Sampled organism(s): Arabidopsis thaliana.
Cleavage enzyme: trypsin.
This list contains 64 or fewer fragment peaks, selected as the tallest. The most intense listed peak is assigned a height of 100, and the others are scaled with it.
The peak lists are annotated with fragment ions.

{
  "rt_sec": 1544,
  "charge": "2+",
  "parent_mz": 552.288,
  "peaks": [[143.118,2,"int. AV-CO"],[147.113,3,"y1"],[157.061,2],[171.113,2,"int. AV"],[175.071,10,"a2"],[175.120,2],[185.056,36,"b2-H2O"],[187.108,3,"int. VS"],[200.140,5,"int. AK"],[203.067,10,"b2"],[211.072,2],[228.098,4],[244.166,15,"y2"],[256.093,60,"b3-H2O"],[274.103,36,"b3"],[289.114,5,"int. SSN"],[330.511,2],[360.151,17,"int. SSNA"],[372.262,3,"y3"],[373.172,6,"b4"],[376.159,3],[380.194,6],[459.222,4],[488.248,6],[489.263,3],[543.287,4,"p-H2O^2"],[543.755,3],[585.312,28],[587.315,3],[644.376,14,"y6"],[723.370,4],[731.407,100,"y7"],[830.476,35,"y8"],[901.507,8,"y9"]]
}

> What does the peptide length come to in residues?
Residue count: 11.

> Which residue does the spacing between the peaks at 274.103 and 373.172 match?
The gap is 99.069, which matches valine (V), residue mass 99.068.

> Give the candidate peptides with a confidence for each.
- DSAVSSNAKPK	99%